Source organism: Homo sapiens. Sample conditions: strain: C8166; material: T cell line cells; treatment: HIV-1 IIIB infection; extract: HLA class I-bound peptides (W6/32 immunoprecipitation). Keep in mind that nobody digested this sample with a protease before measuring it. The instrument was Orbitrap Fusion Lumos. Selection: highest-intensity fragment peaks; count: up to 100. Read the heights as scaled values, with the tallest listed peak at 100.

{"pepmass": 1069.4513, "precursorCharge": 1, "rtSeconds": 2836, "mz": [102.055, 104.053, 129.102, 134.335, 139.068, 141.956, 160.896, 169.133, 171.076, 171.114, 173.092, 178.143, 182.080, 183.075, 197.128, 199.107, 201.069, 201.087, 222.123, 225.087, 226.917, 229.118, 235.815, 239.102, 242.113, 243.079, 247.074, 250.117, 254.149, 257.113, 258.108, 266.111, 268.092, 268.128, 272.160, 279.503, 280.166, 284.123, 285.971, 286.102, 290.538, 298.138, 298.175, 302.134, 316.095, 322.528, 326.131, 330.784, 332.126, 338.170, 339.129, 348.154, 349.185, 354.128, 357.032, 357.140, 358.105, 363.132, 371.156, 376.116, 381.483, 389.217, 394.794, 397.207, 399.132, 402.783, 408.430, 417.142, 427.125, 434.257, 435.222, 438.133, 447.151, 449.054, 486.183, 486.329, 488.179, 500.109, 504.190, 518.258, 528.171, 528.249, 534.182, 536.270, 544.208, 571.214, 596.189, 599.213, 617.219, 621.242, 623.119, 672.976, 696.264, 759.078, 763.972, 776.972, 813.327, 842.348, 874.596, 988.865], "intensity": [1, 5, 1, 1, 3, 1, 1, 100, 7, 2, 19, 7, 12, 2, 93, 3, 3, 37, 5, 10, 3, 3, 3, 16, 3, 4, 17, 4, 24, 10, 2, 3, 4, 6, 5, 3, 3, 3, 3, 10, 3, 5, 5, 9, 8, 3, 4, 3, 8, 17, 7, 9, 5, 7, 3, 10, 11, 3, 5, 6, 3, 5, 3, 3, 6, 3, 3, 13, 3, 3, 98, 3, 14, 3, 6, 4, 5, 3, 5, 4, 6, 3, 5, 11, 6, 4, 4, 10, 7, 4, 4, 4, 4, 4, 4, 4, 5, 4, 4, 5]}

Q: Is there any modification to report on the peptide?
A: No reportable modification.

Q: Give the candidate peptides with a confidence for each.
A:
1) AEMDSTPVGY - confident, 99%

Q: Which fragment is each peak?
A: 435.222 is y4 | 201.087 is b2 | 254.149 is PVG internal | 173.092 is a2 | 338.170 is y3 | 239.102 is y2 | 447.151 is b4 | 182.080 is y1 | 536.270 is y5 | 358.105 is EMD-H2O internal | 332.126 is b3 | 617.219 is b6-H2O | 376.116 is EMD internal | 534.182 is b5 | 298.175 is TPV internal | 104.053 is M immonium | 518.258 is y5-H2O | 280.166 is TPV-H2O internal | 102.055 is E immonium

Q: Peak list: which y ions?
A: y1, y2, y3, y4 and y5.

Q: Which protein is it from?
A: Zinc finger and BTB domain-containing protein 8A (ZBTB8A, Q96BR9), residues 251 to 260.

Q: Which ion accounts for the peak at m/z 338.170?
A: At m/z 338.170 the ion is y3, which denotes the last 3 residues (VGY), charge 1+.